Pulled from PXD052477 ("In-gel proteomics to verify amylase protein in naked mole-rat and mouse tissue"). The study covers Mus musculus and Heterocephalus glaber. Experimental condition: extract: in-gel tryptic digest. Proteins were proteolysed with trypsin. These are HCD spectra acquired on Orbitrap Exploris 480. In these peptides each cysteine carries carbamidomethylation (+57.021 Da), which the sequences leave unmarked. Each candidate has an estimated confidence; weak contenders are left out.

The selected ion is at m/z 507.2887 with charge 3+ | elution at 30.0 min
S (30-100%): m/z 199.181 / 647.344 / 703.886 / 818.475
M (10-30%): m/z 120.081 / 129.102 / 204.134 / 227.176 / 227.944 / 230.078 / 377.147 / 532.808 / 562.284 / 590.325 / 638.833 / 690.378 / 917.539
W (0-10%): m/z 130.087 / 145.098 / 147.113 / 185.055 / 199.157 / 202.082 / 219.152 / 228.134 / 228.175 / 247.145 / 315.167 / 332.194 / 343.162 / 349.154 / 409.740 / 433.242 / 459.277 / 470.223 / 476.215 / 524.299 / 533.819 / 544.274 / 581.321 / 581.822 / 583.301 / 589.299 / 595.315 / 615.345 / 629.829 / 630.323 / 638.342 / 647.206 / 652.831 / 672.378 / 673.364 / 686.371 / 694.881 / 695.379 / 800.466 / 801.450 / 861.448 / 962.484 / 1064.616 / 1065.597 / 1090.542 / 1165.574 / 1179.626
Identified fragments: imm. F (120.081); y1-H2O (129.102); y1-NH3 (130.087); y1 (147.113); a2 (199.181); ND-CO internal (202.082); y2 (204.134); FV-CO internal (219.152); b2 (227.176); IN internal (228.134); ND internal (230.078); FV internal (247.145); y3-NH3 (315.167); y3 (332.194); IND internal (343.162); NDF internal (377.147); y7²⁺ (409.740); y4 (433.242); y8²⁺ (459.277); NDFV internal (476.215); y9-NH3²⁺ (524.299); y9²⁺ (532.808); y5-H2O (544.274); y5 (562.284); y10-H2O²⁺ (581.321); y10-H2O²⁺+i (581.822); y10²⁺ (590.325); y11-H2O²⁺ (638.342); y11-NH3²⁺ (638.833); y11²⁺ (647.344); y6-H2O (672.378); y6 (690.378); y12-H2O²⁺ (694.881); y12-NH3²⁺ (695.379); y12²⁺ (703.886); y7-H2O (800.466); y7-NH3 (801.450); y7 (818.475); y8 (917.539); y9 (1064.616); y10 (1179.626)
Hits:
1. LINDFVKKETQGK - 0.99
Modified residues: none; Calculated monoisotopic mass: 1518.8406 Da; Share of listed intensity explained: 88%; Cleavages seen: 12 of 12; Precursor neutral mass: 1518.844 Da